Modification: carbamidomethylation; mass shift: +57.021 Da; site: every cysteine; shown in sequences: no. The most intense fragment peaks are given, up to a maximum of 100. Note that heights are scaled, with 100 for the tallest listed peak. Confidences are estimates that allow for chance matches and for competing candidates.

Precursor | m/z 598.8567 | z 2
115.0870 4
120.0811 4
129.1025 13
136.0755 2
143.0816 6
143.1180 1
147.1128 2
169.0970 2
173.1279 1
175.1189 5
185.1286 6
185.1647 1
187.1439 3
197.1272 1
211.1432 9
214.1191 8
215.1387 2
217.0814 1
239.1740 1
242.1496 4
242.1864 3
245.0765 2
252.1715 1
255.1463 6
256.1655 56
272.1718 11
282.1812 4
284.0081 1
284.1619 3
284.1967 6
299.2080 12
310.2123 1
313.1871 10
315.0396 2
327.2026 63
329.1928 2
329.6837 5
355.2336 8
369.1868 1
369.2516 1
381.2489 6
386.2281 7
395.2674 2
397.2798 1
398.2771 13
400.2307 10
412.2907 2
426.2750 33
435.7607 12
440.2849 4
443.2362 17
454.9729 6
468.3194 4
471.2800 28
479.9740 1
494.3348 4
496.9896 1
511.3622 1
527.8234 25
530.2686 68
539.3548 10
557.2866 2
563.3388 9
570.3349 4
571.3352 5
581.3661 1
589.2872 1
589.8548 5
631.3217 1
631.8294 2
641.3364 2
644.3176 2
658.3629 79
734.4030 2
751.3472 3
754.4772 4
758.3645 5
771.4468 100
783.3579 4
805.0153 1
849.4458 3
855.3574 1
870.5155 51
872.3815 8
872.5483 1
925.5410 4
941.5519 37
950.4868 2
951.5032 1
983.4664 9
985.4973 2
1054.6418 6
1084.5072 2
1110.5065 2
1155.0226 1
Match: AALAVLKSGNPR
Confidence: 99%
PTMs: none
Monoisotopic mass: 1195.7037 Da
Matched intensity: 79%
Bond coverage: 10 of 11
Matched peaks:
* 175.1189 = y1
* 272.1718 = y2
* 443.2362 = y4
* 530.2686 = y5
* 658.3629 = y6
* 329.6837 = y6^2
* 771.4468 = y7
* 386.2281 = y7^2
* 870.5155 = y8
* 435.7607 = y8^2
* 941.5519 = y9
* 471.2800 = y9^2
* 1054.6418 = y10
* 527.8234 = y10^2
* 563.3388 = y11^2
* 143.0816 = b2
* 256.1655 = b3
* 327.2026 = b4
* 426.2750 = b5
* 539.3548 = b6
* 754.4772 = b8
* 925.5410 = b10
* 255.1463 = y2-17
* 369.1868 = y3-17
* 641.3364 = y6-17
* 115.0870 = a2
* 299.2080 = a4
* 398.2771 = a5
* 511.3622 = a6
* 589.8548 = prec-18^2
* 185.1286 = int(AL)
* 242.1864 = int(LK)
* 284.1967 = int(LAV)
* 355.2336 = int(ALAV)
* 397.2798 = int(LAVL)
* 412.2907 = int(AVLK)

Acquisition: Source species: Homo sapiens. The digestion used trypsin. Fragmentation by HCD.